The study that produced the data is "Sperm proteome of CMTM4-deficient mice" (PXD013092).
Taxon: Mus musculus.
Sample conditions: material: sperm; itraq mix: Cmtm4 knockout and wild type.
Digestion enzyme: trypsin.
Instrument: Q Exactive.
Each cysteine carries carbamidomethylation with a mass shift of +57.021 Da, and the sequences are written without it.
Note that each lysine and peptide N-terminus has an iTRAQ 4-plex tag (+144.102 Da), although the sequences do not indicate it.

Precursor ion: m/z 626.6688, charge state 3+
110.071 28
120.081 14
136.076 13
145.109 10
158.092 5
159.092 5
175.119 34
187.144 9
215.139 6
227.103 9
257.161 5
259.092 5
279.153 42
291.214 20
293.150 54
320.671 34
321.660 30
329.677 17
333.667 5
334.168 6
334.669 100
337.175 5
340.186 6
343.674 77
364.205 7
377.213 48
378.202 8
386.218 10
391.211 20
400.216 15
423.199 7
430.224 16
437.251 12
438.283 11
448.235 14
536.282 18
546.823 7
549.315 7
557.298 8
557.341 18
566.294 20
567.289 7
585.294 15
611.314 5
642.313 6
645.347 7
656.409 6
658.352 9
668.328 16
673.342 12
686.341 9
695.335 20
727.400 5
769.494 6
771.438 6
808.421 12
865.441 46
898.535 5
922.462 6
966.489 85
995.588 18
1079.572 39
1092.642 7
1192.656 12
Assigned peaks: 175.12 [y1]; 437.25 [y3]; 566.29 [y4]; 695.34 [y5]; 808.42 [y6]; 865.44 [y7]; 966.49 [y8]; 1079.57 [y9]; 1192.66 [y10]; 448.24 [b3]; 585.29 [b4]; 293.15 [b4++]; 686.34 [b5]; 343.67 [b5++]; 400.22 [b6++]; 158.09 [y1-NH3]; 257.16 [y2-NH3]; 430.22 [b3-H2O]; 668.33 [b5-H2O]; 334.67 [b5-H2O++]; 391.21 [b6-H2O++]; 557.30 [a4]; 187.14 [internal-TL-CO]; 215.14 [internal-TL]; 259.09 [internal-EE]; 110.07 [Imm-H]; 136.08 [Imm-Y]; 145.11 [cleaved tag]
Candidate: MATHTLITGLEEYVR, 0.99
Monoisotopic mass: 1876.9839 Da; Error: +0.4 ppm; Matched intensity: 62%; Cleavages seen: 11 of 14; Species: Mus musculus; Measured neutral mass: 1876.985 Da; Residues whose order the peaks leave open: M1-T3, Y13-V14